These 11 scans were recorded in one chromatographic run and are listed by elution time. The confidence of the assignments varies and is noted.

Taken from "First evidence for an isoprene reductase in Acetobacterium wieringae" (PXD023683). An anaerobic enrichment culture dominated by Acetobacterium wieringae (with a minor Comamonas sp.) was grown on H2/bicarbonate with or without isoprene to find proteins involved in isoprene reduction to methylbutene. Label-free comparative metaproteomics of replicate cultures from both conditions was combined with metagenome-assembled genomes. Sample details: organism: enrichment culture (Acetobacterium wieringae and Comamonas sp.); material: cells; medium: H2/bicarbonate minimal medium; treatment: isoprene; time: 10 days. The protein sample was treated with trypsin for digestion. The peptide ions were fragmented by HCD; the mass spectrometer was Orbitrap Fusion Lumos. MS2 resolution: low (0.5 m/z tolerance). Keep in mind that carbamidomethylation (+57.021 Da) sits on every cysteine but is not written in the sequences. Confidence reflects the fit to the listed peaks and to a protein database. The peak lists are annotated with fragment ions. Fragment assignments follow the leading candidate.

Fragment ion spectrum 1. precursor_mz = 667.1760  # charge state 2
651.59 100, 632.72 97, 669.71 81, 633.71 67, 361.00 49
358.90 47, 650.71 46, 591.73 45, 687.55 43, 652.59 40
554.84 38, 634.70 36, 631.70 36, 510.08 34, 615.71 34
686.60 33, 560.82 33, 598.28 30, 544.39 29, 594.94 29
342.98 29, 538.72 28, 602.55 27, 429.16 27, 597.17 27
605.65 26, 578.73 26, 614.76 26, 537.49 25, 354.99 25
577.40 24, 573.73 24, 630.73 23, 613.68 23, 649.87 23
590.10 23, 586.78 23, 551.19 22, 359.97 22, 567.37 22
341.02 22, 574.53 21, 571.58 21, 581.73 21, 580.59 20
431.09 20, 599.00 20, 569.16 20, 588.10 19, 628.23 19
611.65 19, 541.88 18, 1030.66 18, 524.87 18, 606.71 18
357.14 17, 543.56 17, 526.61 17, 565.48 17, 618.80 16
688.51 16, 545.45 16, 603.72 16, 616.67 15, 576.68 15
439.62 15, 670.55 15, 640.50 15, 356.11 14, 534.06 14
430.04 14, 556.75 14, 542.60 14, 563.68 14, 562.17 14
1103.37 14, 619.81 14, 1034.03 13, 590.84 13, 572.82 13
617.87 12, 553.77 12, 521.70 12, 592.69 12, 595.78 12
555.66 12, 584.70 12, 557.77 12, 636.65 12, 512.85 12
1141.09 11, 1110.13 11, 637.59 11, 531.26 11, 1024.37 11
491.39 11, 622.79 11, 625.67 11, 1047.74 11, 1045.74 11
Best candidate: unknown

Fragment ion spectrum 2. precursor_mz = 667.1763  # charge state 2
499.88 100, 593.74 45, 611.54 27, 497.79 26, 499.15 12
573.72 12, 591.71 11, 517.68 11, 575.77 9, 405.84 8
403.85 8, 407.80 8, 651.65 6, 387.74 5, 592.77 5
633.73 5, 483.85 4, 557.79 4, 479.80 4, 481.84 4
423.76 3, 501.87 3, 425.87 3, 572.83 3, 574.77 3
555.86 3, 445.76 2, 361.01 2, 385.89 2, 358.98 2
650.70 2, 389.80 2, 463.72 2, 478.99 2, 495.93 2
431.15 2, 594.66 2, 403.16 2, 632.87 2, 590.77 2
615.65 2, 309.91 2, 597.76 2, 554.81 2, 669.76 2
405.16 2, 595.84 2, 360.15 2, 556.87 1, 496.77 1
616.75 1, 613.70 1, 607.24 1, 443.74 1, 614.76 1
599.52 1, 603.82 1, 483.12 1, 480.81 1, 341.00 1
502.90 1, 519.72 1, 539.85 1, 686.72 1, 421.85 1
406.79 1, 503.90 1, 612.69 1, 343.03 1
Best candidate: not identified

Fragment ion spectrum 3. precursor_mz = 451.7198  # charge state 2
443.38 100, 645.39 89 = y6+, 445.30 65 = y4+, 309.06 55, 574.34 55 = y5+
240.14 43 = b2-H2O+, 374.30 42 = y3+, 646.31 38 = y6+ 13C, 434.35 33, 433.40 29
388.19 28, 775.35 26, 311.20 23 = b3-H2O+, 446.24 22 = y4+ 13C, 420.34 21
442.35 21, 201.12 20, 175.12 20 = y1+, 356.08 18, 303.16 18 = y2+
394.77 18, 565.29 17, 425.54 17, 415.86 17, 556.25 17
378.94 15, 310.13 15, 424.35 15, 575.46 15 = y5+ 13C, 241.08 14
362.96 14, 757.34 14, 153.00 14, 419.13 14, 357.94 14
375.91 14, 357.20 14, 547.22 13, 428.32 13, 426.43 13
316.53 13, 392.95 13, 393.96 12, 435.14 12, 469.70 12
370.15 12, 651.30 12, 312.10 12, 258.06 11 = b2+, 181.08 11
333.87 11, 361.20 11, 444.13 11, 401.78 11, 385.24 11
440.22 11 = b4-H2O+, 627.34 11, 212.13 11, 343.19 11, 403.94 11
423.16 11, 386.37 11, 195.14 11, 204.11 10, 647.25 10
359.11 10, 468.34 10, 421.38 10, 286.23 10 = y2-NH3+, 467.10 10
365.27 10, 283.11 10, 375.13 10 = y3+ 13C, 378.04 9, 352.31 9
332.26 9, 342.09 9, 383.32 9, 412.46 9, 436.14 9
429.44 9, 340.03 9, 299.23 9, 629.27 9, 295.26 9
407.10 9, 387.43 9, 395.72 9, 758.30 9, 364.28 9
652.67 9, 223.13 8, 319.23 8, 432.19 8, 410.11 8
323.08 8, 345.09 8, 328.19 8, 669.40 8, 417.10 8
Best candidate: EQAEAAQR
Est. probability: 99%

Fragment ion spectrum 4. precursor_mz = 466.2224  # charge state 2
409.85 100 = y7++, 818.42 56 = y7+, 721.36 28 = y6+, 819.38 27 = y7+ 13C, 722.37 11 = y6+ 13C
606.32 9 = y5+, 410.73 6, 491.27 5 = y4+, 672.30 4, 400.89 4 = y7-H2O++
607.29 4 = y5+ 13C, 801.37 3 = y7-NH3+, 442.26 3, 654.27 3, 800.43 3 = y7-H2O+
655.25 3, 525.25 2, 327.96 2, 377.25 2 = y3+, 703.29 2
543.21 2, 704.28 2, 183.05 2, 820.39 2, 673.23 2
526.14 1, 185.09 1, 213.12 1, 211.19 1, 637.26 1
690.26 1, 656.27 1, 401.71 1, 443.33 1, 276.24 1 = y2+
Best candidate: IPDDNTEK
Est. probability: 98%

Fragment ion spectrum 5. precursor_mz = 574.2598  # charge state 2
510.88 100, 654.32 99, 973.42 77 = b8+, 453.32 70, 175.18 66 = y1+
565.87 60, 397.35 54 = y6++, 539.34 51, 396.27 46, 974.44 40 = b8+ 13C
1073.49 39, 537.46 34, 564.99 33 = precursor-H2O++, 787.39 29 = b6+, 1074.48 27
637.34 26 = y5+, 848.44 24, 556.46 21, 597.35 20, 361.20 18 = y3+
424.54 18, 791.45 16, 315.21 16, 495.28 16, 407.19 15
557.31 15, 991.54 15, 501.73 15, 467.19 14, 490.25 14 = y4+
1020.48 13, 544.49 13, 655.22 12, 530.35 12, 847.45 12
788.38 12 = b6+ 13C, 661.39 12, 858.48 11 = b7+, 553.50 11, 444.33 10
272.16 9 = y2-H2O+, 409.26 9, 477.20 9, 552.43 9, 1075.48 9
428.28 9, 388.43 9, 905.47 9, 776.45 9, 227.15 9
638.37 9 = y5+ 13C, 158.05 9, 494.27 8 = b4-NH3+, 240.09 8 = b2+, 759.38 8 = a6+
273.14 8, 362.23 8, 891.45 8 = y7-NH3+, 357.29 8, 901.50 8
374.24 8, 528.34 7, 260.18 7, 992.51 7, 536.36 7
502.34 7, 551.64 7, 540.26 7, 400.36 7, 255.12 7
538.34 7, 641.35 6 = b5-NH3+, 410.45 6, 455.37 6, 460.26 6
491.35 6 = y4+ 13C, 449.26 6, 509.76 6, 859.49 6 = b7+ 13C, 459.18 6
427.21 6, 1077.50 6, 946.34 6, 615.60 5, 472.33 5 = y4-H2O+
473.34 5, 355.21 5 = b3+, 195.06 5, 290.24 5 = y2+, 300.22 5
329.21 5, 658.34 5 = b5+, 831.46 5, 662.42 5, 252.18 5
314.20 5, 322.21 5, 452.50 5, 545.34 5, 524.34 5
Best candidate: [Gln->pyro-Glu]-QQDRFEADR
Est. probability: 90%

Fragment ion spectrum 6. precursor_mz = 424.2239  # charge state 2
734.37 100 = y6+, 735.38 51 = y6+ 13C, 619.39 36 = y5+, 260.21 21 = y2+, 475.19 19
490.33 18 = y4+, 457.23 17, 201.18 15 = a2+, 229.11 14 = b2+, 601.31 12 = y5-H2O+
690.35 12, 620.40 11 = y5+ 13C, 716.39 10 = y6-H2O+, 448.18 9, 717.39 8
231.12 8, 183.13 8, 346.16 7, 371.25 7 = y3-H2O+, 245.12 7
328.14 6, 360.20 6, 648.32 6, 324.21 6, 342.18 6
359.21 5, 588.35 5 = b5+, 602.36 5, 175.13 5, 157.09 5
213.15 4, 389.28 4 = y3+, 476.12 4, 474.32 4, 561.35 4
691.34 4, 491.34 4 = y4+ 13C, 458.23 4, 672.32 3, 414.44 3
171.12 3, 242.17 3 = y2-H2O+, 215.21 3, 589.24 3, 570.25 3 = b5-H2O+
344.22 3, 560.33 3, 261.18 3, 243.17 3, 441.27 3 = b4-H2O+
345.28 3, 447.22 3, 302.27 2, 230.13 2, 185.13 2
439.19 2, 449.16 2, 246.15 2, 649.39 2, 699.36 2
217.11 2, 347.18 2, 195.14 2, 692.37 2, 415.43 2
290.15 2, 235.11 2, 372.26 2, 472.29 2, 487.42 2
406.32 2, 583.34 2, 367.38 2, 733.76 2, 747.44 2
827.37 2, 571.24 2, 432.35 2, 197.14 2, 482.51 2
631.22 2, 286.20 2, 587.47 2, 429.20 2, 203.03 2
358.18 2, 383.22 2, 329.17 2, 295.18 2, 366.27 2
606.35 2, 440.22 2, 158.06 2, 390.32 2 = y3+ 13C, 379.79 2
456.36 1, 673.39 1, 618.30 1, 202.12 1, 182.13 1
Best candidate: IDETELK
Est. probability: 90%

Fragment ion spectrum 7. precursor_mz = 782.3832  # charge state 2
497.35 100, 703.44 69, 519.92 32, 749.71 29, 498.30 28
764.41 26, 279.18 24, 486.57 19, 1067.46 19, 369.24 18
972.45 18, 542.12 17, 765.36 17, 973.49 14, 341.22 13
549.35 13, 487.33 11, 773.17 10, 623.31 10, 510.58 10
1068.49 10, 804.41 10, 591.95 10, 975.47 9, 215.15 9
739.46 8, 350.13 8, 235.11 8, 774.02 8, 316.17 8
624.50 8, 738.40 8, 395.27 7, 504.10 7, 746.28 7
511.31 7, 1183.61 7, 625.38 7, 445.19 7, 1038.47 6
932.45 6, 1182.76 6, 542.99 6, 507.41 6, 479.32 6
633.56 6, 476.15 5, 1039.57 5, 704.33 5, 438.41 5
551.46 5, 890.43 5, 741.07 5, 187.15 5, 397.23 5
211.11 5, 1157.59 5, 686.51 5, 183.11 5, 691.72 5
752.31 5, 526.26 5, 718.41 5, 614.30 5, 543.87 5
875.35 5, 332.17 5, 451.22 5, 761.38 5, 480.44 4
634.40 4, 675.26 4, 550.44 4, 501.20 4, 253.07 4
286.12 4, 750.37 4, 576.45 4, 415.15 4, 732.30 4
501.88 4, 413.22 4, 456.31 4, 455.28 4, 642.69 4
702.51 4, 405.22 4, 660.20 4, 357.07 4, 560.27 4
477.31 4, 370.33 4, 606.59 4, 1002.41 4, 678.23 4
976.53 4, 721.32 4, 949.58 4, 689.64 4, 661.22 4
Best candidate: unknown

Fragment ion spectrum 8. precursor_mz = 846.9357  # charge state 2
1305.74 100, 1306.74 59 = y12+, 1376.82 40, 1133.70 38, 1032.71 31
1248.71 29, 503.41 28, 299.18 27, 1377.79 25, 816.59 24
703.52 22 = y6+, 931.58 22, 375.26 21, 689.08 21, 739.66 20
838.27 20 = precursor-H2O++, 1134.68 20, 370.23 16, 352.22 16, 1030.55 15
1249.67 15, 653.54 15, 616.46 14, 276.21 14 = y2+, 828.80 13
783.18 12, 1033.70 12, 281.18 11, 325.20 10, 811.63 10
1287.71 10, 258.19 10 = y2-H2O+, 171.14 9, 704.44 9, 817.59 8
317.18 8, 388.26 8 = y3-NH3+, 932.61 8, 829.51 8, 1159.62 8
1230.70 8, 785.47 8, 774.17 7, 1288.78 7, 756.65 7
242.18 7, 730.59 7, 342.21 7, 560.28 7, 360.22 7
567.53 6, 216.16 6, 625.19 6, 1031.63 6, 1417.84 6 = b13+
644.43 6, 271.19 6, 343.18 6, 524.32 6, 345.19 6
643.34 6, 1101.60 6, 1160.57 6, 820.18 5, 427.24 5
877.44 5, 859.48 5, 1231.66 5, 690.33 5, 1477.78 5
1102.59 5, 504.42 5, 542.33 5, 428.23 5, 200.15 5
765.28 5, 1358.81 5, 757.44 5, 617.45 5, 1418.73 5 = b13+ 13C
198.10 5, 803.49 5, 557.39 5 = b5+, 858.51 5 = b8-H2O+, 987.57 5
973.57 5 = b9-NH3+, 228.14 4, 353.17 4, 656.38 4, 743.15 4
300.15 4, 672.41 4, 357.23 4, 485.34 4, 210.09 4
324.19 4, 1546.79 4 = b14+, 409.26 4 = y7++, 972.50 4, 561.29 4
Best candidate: CLILGFTANAQVEEK
Est. probability: 30%
Competing matches: CLLIGFTANAQVEEK, 30%; something unlisted, 40%

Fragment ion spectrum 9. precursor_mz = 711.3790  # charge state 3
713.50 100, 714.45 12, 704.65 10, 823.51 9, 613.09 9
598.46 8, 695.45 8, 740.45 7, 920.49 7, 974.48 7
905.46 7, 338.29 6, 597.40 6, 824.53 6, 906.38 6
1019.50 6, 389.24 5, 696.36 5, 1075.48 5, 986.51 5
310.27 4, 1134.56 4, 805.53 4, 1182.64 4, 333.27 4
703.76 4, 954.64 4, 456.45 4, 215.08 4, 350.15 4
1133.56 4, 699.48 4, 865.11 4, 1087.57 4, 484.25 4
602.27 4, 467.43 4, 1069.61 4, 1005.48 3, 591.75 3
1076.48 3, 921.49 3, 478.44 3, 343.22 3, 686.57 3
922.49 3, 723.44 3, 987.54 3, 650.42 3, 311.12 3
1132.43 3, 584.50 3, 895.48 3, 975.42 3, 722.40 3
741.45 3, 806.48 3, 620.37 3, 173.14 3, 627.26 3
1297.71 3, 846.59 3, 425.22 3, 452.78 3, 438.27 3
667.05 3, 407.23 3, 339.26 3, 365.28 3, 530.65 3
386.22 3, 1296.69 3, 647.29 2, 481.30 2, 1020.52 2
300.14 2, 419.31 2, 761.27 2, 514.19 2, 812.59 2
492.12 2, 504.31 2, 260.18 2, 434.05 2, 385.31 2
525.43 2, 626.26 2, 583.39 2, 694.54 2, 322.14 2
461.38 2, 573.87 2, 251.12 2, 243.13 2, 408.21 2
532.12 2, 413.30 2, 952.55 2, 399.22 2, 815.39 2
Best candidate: no confident match

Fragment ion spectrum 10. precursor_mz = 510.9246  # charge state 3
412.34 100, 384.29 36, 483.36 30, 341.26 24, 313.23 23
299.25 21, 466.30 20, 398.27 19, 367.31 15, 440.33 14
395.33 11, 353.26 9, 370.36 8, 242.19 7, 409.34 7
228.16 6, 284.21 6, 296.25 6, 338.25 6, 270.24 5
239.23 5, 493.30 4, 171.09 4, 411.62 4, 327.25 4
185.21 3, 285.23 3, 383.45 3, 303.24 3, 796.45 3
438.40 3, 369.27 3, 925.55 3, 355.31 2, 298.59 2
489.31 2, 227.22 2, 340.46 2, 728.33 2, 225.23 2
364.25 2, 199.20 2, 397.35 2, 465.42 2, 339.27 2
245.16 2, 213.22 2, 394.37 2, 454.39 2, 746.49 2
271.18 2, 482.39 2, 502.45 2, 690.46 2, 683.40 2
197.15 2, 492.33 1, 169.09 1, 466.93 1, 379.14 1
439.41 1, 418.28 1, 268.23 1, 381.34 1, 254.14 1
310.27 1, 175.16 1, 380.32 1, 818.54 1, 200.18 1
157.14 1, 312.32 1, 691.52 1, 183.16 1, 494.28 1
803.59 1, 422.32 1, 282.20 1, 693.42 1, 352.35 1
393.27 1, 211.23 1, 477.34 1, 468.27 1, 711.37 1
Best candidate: not identified

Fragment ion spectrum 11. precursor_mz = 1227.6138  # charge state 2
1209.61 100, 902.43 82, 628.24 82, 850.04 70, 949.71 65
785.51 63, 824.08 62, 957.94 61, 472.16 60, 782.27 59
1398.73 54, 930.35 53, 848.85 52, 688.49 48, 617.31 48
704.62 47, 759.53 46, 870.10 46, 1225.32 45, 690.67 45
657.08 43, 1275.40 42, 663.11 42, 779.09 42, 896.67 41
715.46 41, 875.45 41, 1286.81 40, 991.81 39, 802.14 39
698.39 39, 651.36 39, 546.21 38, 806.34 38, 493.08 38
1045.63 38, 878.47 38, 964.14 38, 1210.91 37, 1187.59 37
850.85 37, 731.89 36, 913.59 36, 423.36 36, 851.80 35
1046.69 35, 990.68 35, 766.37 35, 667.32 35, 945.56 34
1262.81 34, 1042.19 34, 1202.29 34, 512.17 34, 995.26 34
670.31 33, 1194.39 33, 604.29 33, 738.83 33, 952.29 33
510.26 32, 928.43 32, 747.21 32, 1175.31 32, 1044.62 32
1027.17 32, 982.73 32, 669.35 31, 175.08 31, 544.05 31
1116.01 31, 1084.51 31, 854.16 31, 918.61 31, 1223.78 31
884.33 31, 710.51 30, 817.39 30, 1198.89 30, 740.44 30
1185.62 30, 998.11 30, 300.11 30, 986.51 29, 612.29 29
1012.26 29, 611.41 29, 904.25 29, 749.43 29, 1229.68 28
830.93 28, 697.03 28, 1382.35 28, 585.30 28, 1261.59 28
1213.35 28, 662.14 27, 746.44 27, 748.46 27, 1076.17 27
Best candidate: unidentified